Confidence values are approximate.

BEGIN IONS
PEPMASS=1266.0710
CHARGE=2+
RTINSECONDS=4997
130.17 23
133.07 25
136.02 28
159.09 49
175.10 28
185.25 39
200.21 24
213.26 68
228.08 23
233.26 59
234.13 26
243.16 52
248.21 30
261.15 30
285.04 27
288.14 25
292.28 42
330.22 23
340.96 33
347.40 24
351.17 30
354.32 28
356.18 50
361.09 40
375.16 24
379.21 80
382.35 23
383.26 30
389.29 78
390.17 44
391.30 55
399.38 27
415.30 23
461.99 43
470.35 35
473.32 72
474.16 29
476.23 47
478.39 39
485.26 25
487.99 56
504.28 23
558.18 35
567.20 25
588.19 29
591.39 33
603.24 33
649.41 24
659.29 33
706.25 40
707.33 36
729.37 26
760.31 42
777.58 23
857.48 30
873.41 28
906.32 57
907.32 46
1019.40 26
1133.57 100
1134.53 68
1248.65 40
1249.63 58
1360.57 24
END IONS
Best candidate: LVMSC(+57.02)MTPATDGTFISIDDEEAK (confidence 90%)
Modified residues: carbamidomethylation on C5 | Elemental formula: C106H171N25O40S3 | Matched intensity: 17% | Neutral mass: 2530.127 Da
Ions assigned:
  130.17 y1-NH3
  185.25 a2
  200.21 y2-H2O
  213.26 b2
  330.22 y3-NH3
  347.40 y3
  476.23 y4
  591.39 y5 or b5
  706.25 y6
  906.32 y8
  1019.40 y9

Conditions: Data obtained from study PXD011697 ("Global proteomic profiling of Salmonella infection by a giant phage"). The material is from Salmonella phage SPN3US. Conditions of this sample: material: cells; medium: M9CA medium with glucose. Protease for the digest: trypsin. The peptides were measured on Orbitrap Fusion Lumos. Fragment masses are of low resolution, good to about 0.5 m/z.